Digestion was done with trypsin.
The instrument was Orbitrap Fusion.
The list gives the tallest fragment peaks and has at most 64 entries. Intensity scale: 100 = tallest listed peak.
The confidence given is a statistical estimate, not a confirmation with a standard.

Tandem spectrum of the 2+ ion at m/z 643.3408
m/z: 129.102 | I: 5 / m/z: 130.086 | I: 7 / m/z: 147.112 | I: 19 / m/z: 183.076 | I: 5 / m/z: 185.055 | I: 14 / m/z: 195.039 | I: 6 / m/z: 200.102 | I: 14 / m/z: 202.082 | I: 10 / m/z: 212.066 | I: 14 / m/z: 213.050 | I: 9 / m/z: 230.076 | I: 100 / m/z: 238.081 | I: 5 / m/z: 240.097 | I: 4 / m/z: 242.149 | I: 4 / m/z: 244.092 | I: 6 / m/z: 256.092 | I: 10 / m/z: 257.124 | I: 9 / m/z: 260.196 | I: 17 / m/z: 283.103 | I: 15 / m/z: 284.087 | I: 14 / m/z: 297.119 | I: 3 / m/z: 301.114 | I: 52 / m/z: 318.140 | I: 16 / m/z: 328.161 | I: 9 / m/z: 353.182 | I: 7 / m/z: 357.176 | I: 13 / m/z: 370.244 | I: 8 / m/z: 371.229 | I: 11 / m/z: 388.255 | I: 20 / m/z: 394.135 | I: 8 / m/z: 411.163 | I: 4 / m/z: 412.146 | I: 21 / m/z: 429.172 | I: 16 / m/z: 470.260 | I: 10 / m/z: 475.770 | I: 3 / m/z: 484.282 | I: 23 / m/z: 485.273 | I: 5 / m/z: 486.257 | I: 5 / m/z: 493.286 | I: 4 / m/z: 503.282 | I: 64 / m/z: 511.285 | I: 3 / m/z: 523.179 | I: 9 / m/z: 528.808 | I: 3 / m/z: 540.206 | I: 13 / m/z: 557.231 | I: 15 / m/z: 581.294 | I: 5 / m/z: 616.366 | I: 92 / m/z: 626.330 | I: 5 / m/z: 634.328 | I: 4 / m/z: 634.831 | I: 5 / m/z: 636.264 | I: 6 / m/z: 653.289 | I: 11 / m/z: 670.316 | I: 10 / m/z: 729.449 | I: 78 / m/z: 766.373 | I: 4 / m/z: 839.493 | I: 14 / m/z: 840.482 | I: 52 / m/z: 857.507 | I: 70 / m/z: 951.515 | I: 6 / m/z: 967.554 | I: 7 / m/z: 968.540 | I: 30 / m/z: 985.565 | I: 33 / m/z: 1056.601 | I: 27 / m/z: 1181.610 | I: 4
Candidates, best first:
1. DNAQQILDQLK	99%
Modified residues: none
Elemental formula: C54H92N16O20
Calculated monoisotopic mass: 1284.6674 Da
Protein: D-galactose/methyl-galactoside binding periplasmic protein MglB (ABID13_000051, A0A3E2VFC3)
Residues: 365-375
Taxon: Enterocloster citroniae
Neutral mass: 1284.667 Da
Fragment ions: {"129.102": "y1-H2O", "130.086": "y1-NH3", "147.112": "y1", "200.102": "int AQ", "202.082": "a2", "212.066": "b2-H2O", "213.050": "b2-NH3", "230.076": "b2", "242.149": "int QI", "244.092": "int DQ", "257.124": "int QQ", "260.196": "y2", "283.103": "b3-H2O", "284.087": "b3-NH3", "301.114": "b3", "328.161": "int AQQ", "357.176": "int LDQ", "370.244": "y3-H2O", "371.229": "y3-NH3", "388.255": "y3", "411.163": "b4-H2O", "412.146": "b4-NH3", "429.172": "b4", "470.260": "int QILD", "484.282": "y8-H2O(2+)", "485.273": "y4-H2O", "486.257": "y4-NH3", "493.286": "y8(2+)", "503.282": "y4", "528.808": "y9(2+)", "540.206": "b5-NH3", "557.231": "b5", "616.366": "y5", "634.831": "precursor-NH3(2+)", "653.289": "b6-NH3", "670.316": "b6", "729.449": "y6", "766.373": "b7-NH3", "839.493": "y7-H2O", "840.482": "y7-NH3", "857.507": "y7", "967.554": "y8-H2O", "968.540": "y8-NH3", "985.565": "y8", "1056.601": "y9"}